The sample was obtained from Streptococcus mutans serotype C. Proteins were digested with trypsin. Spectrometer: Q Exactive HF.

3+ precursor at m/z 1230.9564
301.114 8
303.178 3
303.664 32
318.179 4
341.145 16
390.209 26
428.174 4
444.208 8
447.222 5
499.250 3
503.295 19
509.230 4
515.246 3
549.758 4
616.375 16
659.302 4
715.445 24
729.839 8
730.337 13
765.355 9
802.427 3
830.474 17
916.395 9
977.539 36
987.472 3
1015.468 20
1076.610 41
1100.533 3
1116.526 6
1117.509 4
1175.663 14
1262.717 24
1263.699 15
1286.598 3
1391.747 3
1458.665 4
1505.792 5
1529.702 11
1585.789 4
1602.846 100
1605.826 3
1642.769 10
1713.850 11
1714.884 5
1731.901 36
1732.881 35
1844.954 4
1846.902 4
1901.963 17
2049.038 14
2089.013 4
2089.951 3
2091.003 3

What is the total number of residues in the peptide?
34 residues.

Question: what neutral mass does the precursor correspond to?
Subtract 1.00728 from the m/z and multiply the result by 3: 3689.847 Da.

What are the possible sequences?
DQTGKEAGEVTLNDAIFGIEPNESVVFDVIISQR
Chance of being right: 0.98

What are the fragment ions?
303.178 y2, 390.209 y3, 503.295 y4, 616.375 y5, 715.445 y6, 830.474 y7, 977.539 y8, 1076.610 y9, 1175.663 y10, 1262.717 y11, 1391.747 y12, 1505.792 y13, 1602.846 y14, 1731.901 y15, 1844.954 y16, 1901.963 y17, 2049.038 y18, 659.302 b6, 730.337 b7, 916.395 b9, 1015.468 b10, 1116.526 b11, 1458.665 b14, 729.839 b14++, 1529.702 b15, 765.355 b15++, 1642.769 b16, 1846.902 b18, 2089.013 b20, 1713.850 y15-H2O, 1714.884 y15-NH3, 549.758 b11-H2O++, 1585.789 b30-H2O++, 987.472 a10, 301.114 internal NDA, 318.179 internal IFG, 341.145 internal EPN, 428.174 internal PNES, 444.208 internal TLND, 447.222 internal DAIF